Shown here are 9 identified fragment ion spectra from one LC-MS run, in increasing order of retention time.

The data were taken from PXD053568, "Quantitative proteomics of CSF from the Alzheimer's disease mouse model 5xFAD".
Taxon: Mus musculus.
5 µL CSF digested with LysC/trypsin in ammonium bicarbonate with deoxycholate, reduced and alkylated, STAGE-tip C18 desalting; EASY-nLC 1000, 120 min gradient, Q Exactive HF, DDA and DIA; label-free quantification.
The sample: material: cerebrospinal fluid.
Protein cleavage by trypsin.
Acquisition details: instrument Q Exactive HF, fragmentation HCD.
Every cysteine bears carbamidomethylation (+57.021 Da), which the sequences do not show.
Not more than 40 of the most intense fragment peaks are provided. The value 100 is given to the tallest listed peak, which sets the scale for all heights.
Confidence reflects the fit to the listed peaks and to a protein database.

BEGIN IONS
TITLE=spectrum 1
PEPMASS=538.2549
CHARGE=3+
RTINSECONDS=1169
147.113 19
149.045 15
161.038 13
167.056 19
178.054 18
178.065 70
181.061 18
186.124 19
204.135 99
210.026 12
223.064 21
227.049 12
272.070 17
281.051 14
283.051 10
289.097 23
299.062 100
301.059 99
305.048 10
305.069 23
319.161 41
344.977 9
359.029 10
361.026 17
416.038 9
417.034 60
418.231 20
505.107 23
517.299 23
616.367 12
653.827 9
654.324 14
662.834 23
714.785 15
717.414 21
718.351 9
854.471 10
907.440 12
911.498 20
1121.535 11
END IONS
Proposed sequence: CQGGNNAGHTVVVDGK, 99%
Mods: only the fixed ones
Precursor neutral mass: 1611.743 Da
Annotated peaks:
147.113  y1
186.124  y2-H2O
204.135  y2
272.070  b2-NH3
289.097  b2
319.161  y3
418.231  y4
517.299  y5
616.367  y6
653.827  y14-H2O++
654.324  y14-NH3++
662.834  y14++
717.414  y7
718.351  y15-NH3++
854.471  y8
911.498  y9

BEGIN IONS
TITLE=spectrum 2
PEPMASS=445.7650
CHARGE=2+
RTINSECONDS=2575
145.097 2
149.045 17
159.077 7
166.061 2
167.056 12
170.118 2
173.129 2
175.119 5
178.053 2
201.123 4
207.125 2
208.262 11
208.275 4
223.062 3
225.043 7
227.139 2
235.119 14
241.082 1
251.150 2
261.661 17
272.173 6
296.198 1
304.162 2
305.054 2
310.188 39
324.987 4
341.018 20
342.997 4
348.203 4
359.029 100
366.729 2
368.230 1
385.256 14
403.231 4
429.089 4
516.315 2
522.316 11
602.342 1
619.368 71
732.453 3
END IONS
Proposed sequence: SAIPHLPR, 99%
Mods: none
Precursor neutral mass: 889.515 Da
Annotated peaks:
159.077  b2
175.119  y1
207.125  internal-PH-CO
235.119  internal-PH
251.150  internal-HL
261.661  y4++
272.173  y2
348.203  internal-IPH
366.729  y6++
368.230  y3-NH3
385.256  y3
522.316  y4
602.342  y5-NH3
732.453  y6

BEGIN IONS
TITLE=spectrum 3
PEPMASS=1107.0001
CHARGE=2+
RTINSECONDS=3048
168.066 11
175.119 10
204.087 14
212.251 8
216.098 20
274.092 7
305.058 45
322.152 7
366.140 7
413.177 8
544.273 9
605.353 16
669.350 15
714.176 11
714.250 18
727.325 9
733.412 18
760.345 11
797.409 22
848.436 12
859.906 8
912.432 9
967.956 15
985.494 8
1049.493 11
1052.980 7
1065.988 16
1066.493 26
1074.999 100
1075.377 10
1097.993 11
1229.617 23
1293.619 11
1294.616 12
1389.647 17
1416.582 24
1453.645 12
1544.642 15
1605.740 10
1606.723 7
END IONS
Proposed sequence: SQTNLTDCPFHDQPHLM[+15.9949]R, 99%
Mods: oxidation on M17
Precursor neutral mass: 2211.986 Da
Annotated peaks:
175.119  y1
216.098  b2
322.152  y2
413.177  b4-H2O
544.273  b5
605.353  y5-CH4SO
669.350  y5
727.325  y11++
733.412  y6-CH4SO
760.345  b7
797.409  y6
848.436  y7-CH4SO
912.432  y7
985.494  y8-CH4SO
1049.493  y8
1074.999  p-CH4SO++
1097.993  p-H2O++
1229.617  y10-CH4SO
1293.619  y10
1294.616  y10 isotope
1389.647  y11-CH4SO
1416.582  b12
1453.645  y11
1544.642  b13

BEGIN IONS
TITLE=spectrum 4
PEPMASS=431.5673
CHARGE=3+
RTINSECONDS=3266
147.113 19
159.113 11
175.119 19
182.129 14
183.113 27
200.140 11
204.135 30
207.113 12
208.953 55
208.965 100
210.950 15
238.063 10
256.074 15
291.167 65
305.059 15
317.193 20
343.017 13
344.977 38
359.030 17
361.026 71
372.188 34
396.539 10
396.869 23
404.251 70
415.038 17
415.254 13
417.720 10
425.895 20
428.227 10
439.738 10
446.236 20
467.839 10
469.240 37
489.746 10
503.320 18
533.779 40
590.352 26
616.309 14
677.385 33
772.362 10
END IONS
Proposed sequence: KNEPFSSVLSGK, 99%
Mods: none
Precursor neutral mass: 1291.680 Da
Annotated peaks:
147.113  y1
204.135  y2
291.167  y3
372.188  b3
404.251  y4
425.895  p-NH3+++
469.240  b4
503.320  y5
590.352  y6
616.309  b5
677.385  y7
772.362  b7-H2O

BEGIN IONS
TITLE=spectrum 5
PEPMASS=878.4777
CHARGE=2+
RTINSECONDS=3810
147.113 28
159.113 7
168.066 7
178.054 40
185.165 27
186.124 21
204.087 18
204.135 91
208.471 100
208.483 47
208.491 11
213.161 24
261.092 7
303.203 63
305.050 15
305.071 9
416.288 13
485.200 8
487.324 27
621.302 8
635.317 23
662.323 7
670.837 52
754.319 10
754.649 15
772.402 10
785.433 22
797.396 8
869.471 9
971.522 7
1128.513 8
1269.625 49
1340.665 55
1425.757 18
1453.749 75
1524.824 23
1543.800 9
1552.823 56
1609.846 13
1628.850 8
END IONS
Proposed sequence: VLMEGVRPSNADALVGK, 90%
Mods: none
Precursor neutral mass: 1754.941 Da
Annotated peaks:
147.113  y1
185.165  a2
186.124  y2-H2O
204.135  y2
213.161  b2
261.092  internal-ME
303.203  y3
416.288  y4
485.200  internal-PSNAD
487.324  y5
635.317  b12++
662.323  b13-NH3++
670.837  b13++
772.402  y15++
785.433  b7
869.471  p-H2O++
971.522  y10
1269.625  b12
1340.665  b13
1425.757  a14
1453.749  b14
1524.824  a15
1543.800  y15
1552.823  b15
1609.846  b16

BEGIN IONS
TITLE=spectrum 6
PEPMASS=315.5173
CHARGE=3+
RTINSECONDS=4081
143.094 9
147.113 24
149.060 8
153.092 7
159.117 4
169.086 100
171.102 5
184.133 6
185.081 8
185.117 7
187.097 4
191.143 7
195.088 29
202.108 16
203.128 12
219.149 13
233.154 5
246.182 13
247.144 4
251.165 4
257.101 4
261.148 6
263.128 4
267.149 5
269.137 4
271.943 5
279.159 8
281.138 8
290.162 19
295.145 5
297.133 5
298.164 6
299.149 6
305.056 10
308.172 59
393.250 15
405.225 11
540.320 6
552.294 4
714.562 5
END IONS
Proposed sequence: HGIPFFVK, 99%
Mods: none
Precursor neutral mass: 943.530 Da
Annotated peaks:
147.113  y1
195.088  b2
246.182  y2
290.162  b3-H2O
308.172  b3
393.250  y3
405.225  b4
540.320  y4
552.294  b5

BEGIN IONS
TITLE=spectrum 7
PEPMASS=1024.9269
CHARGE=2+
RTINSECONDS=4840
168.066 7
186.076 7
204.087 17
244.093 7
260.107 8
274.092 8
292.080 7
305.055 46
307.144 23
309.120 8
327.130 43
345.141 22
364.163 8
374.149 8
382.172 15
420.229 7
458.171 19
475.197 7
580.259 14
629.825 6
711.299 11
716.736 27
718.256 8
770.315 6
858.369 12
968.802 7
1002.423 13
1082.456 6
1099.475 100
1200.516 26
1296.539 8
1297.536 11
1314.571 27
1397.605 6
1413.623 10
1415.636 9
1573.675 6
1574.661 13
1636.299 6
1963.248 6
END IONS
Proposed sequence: ENTMCVNTPGSFMCICK, 99%
Mods: only the fixed ones
Precursor neutral mass: 2047.839 Da
Annotated peaks:
244.093  b2
260.107  internal-CV
292.080  internal-MC
307.144  y2
327.130  b3-H2O
345.141  b3
374.149  internal-CVN
420.229  y3
458.171  b4-H2O
475.197  internal-CVNT
580.259  y4
711.299  y5
718.256  b6-NH3
858.369  y6
1002.423  y8
1082.456  y9-NH3
1099.475  y9
1200.516  y10
1297.536  y11-NH3
1314.571  y11
1413.623  y12
1573.675  y13

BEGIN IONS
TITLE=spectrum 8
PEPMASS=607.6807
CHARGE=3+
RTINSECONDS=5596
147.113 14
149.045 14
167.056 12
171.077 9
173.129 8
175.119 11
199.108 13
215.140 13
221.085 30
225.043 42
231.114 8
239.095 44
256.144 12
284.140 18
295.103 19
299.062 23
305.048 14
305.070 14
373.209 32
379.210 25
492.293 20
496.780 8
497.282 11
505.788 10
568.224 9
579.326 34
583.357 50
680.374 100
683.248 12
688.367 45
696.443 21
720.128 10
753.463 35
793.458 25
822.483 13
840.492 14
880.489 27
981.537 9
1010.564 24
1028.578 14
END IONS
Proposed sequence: RLIAELGSTSITSLGFR, 99%
Mods: none
Precursor neutral mass: 1820.020 Da
Annotated peaks:
175.119  y1
215.140  internal-IT
379.210  y3
492.293  y4
505.788  b10-H2O++
579.326  y5
583.357  b5
680.374  y6
696.443  b6
753.463  b7
793.458  y7
822.483  b8-H2O
840.492  b8
880.489  y8
981.537  y9
1010.564  b10-H2O
1028.578  b10

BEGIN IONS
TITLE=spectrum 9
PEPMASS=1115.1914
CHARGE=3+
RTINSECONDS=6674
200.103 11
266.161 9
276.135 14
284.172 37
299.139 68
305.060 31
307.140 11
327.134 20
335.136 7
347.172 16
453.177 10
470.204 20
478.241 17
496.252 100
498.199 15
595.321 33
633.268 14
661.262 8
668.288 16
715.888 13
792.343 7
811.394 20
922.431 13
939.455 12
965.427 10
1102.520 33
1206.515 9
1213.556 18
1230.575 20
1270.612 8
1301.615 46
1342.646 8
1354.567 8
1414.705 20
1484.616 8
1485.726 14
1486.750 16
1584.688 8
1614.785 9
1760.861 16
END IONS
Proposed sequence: YYGGGYGSTQATFMVFQALAQYQTDVPDHK, 99%
Mods: none
Precursor neutral mass: 3342.552 Da
Annotated peaks:
200.103  y3++
266.161  y2-H2O
276.135  internal-FQ
284.172  y2
299.139  a2
327.134  b2
335.136  internal-YGGG
347.172  internal-FQA
470.204  a5
478.241  y4-H2O
496.252  y4
498.199  b5
595.321  y5
633.268  a6
661.262  b6
811.394  y7
922.431  y8-NH3
939.455  y8
1102.520  y9
1206.515  b12
1213.556  y10-NH3
1230.575  y10
1301.615  y11
1414.705  y12
1484.616  b14
1485.726  y13
1760.861  y15